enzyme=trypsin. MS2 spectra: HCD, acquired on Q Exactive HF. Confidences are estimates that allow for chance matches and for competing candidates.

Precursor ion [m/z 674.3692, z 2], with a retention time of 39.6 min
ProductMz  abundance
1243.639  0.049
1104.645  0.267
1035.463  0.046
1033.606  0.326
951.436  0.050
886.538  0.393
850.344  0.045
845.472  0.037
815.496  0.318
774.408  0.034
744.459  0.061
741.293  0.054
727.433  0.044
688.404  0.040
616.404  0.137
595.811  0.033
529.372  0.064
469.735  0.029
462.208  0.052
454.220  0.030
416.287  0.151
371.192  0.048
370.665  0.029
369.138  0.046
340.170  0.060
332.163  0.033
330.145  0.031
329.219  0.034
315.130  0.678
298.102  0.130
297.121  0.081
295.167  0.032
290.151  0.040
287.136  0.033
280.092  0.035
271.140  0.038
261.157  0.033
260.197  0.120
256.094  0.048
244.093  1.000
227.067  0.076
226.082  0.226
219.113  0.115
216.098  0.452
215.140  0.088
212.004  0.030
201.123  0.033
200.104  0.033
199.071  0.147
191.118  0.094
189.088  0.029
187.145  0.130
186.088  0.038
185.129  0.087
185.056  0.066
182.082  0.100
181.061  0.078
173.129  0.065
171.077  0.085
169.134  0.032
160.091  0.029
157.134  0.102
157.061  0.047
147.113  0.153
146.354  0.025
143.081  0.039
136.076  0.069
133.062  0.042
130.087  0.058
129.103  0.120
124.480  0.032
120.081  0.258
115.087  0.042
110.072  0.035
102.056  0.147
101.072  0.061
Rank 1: NEAFAAQSLGVIK
Certainty: 99%
Competing matches: none in contention
Molecular formula: C60H98N16O19 | Calculated mass: 1346.7194 Da | Intensity explained: 72% | Cleavages seen: 10 of 12 | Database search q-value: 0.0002 | Termini: one end was not made by the enzyme
Ion assignments: 244.09: b2+, 315.13: b3+, 216.10: a2+, 886.54: y9+, 1033.61: y10+, 815.50: y8+, 1104.65: y11+, 120.08: imm. F, 226.08: b2-H2O+, 147.11: y1+, 416.29: y4+, 102.06: imm. E, 616.40: y6+, 298.10: b3-NH3+, 129.10: y1-H2O+, 260.20: y2+, 219.11: int(AF), 191.12: int(AF-CO), 297.12: b3-H2O+, 227.07: b2-NH3+, 173.13: int(SL-CO), 529.37: y5+, 744.46: y7+, 101.07: imm. Q, 130.09: y1-NH3+, 727.43: y7-NH3+, 115.09: int(AA-CO), 290.15: int(AFA), 143.08: int(AA), 271.14: int(AAQ), 201.12: int(SL), 287.14: a3+, 200.10: int(AQ)